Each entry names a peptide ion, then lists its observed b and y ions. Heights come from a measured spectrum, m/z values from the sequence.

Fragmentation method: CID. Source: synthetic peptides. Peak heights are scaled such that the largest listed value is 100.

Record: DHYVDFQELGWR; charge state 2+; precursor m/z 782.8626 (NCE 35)
[253.093] 33 <b2>
[361.198] 3 <y2>
[416.156] 60 <b3>
[418.220] 22 <y3>
[468.240] 1 <y7(2+)>
[515.225] 24 <b4>
[531.304] 24 <y4>
[575.288] 1 <y9(2+)>
[630.252] 25 <b5>
[660.346] 21 <y5>
[695.807] 3 <b11(2+)>
[725.349] 53 <y11(2+)>
[777.320] 3 <b6>
[788.405] 11 <y6>
[905.379] 33 <b7>
[935.473] 50 <y7>
[1034.421] 19 <b8>
[1050.500] 100 <y8>
[1147.505] 25 <b9>
[1149.569] 92 <y9>
[1204.527] 8 <b10>
[1312.632] 89 <y10>
[1390.606] 8 <b11>

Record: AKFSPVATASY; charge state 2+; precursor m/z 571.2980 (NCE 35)
[182.081] 23 <y1>
[200.139] 5 <b2>
[269.113] 51 <y2>
[315.684] 3 <b6(2+)>
[340.150] 29 <y3>
[347.208] 4 <b3>
[351.203] 3 <b7(2+)>
[401.727] 3 <b8(2+)>
[434.240] 46 <b4>
[437.245] 13 <b9(2+)>
[441.198] 33 <y4>
[480.761] 100 <b10(2+)>
[512.235] 53 <y5>
[531.293] 12 <b5>
[535.779] 17 <y10(2+)>
[611.304] 5 <y6>
[630.361] 62 <b6>
[701.398] 64 <b7>
[708.356] 55 <y7>
[795.388] 8 <y8>
[802.446] 64 <b8>
[873.483] 67 <b9>
[942.457] 27 <y9>
[960.515] 49 <b10>

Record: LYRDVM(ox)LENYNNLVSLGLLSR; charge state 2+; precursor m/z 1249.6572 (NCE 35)
[433.256] 5 <b3>
[488.319] 7 <y4>
[545.341] 14 <y5>
[548.283] 48 <b4>
[647.351] 11 <b5>
[658.425] 9 <y6>
[714.335] 5 <b11(2+)>
[745.457] 27 <y7>
[771.356] 5 <b12(2+)>
[794.387] 5 <b6>
[796.426] 2 <y14(2+)>
[827.898] 5 <b13(2+)>
[844.525] 18 <y8>
[907.471] 7 <b7>
[957.609] 11 <y9>
[977.491] 5 <b16(2+)>
[1036.513] 48 <b8>
[1062.543] 5 <b18(2+)>
[1071.652] 20 <y10>
[1111.583] 9 <y19(2+)>
[1150.556] 14 <b9>
[1185.695] 50 <y11>
[1193.115] 18 <y20(2+)>
[1313.620] 5 <b10>
[1348.758] 16 <y12>
[1427.662] 9 <b11>
[1462.801] 100 <y13>
[1541.705] 2 <b12>
[1591.844] 16 <y14>
[1654.789] 7 <b13>
[1704.928] 14 <y15>
[1753.858] 11 <b14>
[1840.890] 5 <b15>
[1851.963] 5 <y16>
[1951.032] 30 <y17>
[1953.974] 7 <b16>

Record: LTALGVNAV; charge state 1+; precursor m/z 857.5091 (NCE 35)
[286.176] 2 <b3>
[303.166] 2 <y3>
[399.260] 3 <b4>
[402.235] 2 <y4>
[456.282] 5 <b5>
[459.256] 9 <y5>
[555.350] 44 <b6>
[572.340] 32 <y6>
[643.377] 23 <y7>
[669.393] 24 <b7>
[740.430] 100 <b8>
[744.425] 2 <y8>

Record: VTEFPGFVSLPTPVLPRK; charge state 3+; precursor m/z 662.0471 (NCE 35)
[201.123] 3 <b2>
[330.166] 3 <b3>
[355.240] 2 <y6(2+)>
[454.290] 4 <y8(2+)>
[477.234] 9 <b4>
[554.348] 4 <y10(2+)>
[574.287] 1 <b5>
[603.882] 5 <y11(2+)>
[677.416] 1 <y12(2+)>
[705.927] 4 <y13(2+)>
[709.472] 2 <y6>
[754.453] 100 <y14(2+)>
[778.377] 1 <b7>
[827.988] 39 <y15(2+)>
[877.445] 1 <b8>
[892.509] 96 <y16(2+)>
[907.572] 5 <y8>
[943.033] 18 <y17(2+)>

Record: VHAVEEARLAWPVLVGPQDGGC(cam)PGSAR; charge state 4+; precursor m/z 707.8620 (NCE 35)
[244.135] 6 <y5(2+)>
[246.156] 2 <y2>
[324.150] 2 <y6(2+)>
[333.188] 3 <y3>
[352.661] 2 <y7(2+)>
[381.172] 3 <y8(2+)>
[390.210] 2 <y4>
[407.240] 1 <b4>
[438.685] 2 <y9(2+)>
[487.262] 43 <y5>
[524.628] 16 <b14(3+)>
[538.796] 8 <b10(2+)>
[551.241] 57 <y11(2+)>
[557.651] 8 <b15(3+)>
[576.658] 10 <b16(3+)>
[579.751] 72 <y12(2+)>
[609.009] 2 <b17(3+)>
[629.286] 19 <y13(2+)>
[631.836] 15 <b11(2+)>
[647.293] 9 <y6>
[651.695] 4 <b18(3+)>
[665.325] 3 <b6>
[680.362] 8 <b12(2+)>
[685.828] 6 <y14(2+)>
[690.037] 15 <b19(3+)>
[704.314] 2 <y7>
[728.052] 5 <b21(3+)>
[729.896] 29 <b13(2+)>
[736.362] 2 <b7>
[761.336] 14 <y8>
[781.395] 33 <b22(3+)>
[783.888] 3 <y16(2+)>
[786.438] 58 <b14(2+)>
[808.069] 1 <y23(3+)>
[813.746] 3 <b23(3+)>
[832.753] 4 <b24(3+)>
[835.972] 100 <b15(2+)>
[841.092] 2 <y24(3+)>
[861.764] 5 <b25(3+)>
[864.483] 46 <b16(2+)>
[876.363] 13 <y9>
[876.928] 8 <y17(2+)>
[885.443] 5 <b26(3+)>
[913.010] 3 <b17(2+)>
[968.989] 2 <y19(2+)>
[977.039] 4 <b18(2+)>
[1004.421] 3 <y10>
[1005.548] 1 <b9>
[1034.552] 2 <b19(2+)>
[1063.063] 3 <b20(2+)>
[1076.585] 14 <b10>
[1091.574] 4 <b21(2+)>
[1101.474] 7 <y11>
[1158.496] 9 <y12>
[1171.589] 13 <b22(2+)>
[1262.664] 12 <b11>

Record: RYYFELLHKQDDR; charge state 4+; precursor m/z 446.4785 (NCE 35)
[175.119] 9 <y1>
[267.119] 6 <y4(2+)>
[290.146] 32 <y2>
[304.495] 8 <y7(3+)>
[315.655] 2 <b4(2+)>
[320.172] 15 <b2>
[331.167] 9 <y5(2+)>
[342.189] 38 <y8(3+)>
[380.177] 9 <b5(2+)>
[385.204] 4 <y9(3+)>
[399.696] 68 <y6(2+)>
[405.173] 4 <y3>
[434.226] 18 <y10(3+)>
[436.719] 3 <b6(2+)>
[456.238] 43 <y7(2+)>
[483.235] 100 <b3>
[488.581] 3 <y11(3+)>
[493.261] 3 <b7(2+)>
[498.589] 9 <b11(3+)>
[512.780] 91 <y8(2+)>
[533.231] 9 <y4>
[536.932] 5 <b12(3+)>
[542.935] 2 <y12(3+)>
[561.790] 4 <b8(2+)>
[577.302] 68 <y9(2+)>
[625.838] 9 <b9(2+)>
[630.303] 48 <b4>
[650.836] 22 <y10(2+)>
[661.326] 11 <y5>
[759.346] 37 <b5>
[798.385] 2 <y6>
[872.430] 9 <b6>
[985.514] 2 <b7>

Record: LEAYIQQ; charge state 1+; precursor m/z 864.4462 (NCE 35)
[275.135] 17 <y2>
[314.171] 9 <b3>
[388.219] 25 <y3>
[477.234] 21 <b4>
[551.282] 8 <y4>
[590.318] 49 <b5>
[622.320] 25 <y5>
[718.377] 100 <b6>
[751.362] 2 <y6>

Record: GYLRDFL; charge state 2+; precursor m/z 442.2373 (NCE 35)
[132.102] 9 <y1>
[221.092] 33 <b2>
[279.170] 8 <y2>
[332.195] 3 <y5(2+)>
[334.176] 9 <b3>
[376.690] 20 <b6(2+)>
[394.197] 3 <y3>
[413.727] 5 <y6(2+)>
[490.277] 14 <b4>
[550.298] 38 <y4>
[605.304] 10 <b5>
[663.382] 100 <y5>
[752.373] 66 <b6>

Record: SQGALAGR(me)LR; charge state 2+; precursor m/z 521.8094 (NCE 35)
[175.119] 66 <y1>
[216.098] 39 <b2>
[273.119] 63 <b3>
[288.203] 66 <y2>
[344.156] 24 <b4>
[350.235] 26 <y6(2+)>
[378.212] 3 <b8(2+)>
[385.753] 26 <y7(2+)>
[414.264] 57 <y8(2+)>
[434.754] 13 <b9(2+)>
[457.241] 42 <b5>
[458.320] 53 <y3>
[478.293] 50 <y9(2+)>
[515.341] 51 <y4>
[528.278] 10 <b6>
[585.299] 12 <b7>
[586.378] 58 <y5>
[699.462] 35 <y6>
[755.416] 48 <b8>
[770.500] 7 <y7>
[827.521] 36 <y8>
[868.500] 100 <b9>